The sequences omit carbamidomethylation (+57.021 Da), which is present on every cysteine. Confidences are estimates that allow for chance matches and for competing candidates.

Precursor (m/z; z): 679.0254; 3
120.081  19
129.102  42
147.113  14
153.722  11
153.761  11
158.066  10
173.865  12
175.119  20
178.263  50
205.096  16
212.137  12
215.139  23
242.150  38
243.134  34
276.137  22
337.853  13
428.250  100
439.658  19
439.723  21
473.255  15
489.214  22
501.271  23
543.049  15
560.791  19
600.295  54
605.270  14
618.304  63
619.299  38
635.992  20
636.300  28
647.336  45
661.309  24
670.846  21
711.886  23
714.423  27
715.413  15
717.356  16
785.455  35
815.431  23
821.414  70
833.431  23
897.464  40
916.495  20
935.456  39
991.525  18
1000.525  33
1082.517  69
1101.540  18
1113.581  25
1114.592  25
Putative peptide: IQELEHQLQMASAKPPSK, 99%
Mods: none | Calculated mass: 2034.0568 Da | Precursor error: -1.2 ppm | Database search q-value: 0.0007 | Protein match: Coiled-coil domain-containing protein 13 (Ccdc13, D3YV10) | Protein positions: 165-182 | Order not fixed by the main ion series: I1-Q2, E3-E5, H6-Q7, S12-K14, P15-S17
Ion assignments:
120.081  19 "?"
129.102  42 "y1-H2O"
147.113  14 "y1"
153.722  11 "?"
153.761  11 "?"
158.066  10 "?"
173.865  12 "?"
175.119  20 "?"
178.263  50 "?"
205.096  16 "?"
212.137  12 "?"
215.139  23 "?"
242.150  38 "b2"
243.134  34 "?"
276.137  22 "?"
337.853  13 "?"
428.250  100 "y4"
439.658  19 "?"
439.723  21 "b7++"
473.255  15 "?"
489.214  22 "?"
501.271  23 "?"
543.049  15 "?"
560.791  19 "?"
600.295  54 "?"
605.270  14 "?"
618.304  63 "?"
619.299  38 "?"
635.992  20 "?"
636.300  28 "?"
647.336  45 "?"
661.309  24 "?"
670.846  21 "?"
711.886  23 "y13++"
714.423  27 "y7"
715.413  15 "?"
717.356  16 "?"
785.455  35 "y8"
815.431  23 "?"
821.414  70 "?"
833.431  23 "?"
897.464  40 "y16++"
916.495  20 "y9"
935.456  39 "?"
991.525  18 "b8"
1000.525  33 "?"
1082.517  69 "?"
1101.540  18 "?"
1113.581  25 "?"
1114.592  25 "?"

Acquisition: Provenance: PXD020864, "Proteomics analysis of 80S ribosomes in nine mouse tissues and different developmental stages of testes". Source species: Mus musculus. The sample: material: testis; time: 4 weeks postnatal; extract: 80S ribosome (monosome) proteins. Digested with trypsin. The measurements used Orbitrap Fusion Lumos as the mass spectrometer and HCD for fragmentation.